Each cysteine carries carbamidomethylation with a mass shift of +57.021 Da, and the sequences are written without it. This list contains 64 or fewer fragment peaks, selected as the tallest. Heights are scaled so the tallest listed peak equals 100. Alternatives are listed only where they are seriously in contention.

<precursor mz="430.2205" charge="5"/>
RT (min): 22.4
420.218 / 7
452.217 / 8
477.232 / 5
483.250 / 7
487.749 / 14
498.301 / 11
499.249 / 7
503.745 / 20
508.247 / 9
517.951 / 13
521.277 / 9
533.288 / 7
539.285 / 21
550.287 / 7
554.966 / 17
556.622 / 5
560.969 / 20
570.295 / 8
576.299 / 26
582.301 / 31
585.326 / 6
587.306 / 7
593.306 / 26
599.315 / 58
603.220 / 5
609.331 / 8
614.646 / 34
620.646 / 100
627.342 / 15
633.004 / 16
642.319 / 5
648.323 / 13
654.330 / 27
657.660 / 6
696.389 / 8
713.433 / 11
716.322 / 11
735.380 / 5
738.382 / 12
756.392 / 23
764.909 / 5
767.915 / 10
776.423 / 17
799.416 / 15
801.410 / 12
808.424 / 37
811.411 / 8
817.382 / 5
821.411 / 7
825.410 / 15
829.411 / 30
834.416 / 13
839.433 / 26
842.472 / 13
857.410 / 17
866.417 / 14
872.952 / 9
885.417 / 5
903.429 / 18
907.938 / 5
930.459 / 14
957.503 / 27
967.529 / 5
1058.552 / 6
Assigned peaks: y4 = 498.301, y5 = 627.342, y6 = 756.392, y7 = 903.429, y7++ = 452.217, y12++ = 764.909, y13++ = 808.424, y13+++ = 539.285, y14++ = 872.952, y14+++ = 582.301, y15++ = 930.459, y15+++ = 620.646, y16+++ = 654.330, y5-H2O = 609.331, y6-H2O = 738.382, y7-H2O = 885.417, y7-CH4SO++ = 420.218, y13-CH4SO++ = 776.423, y13-H2O++ = 799.416
Matches: {"VSTDESDRLLKM[+15.9949]EETLHK": 0.99}
Chemical formula: C89H151N25O34S
Theoretical neutral mass: 2146.0576 Da
Intensity explained: 39%
Backbone bonds with an ion: 9 of 17
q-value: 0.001
Protein's organism: Arabidopsis thaliana

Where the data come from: Sample origin: Arabidopsis thaliana. The sample: material: rosette leaf, StrepTactin affinity eluate. Digest: trypsin. Note that the instrument was Q Exactive.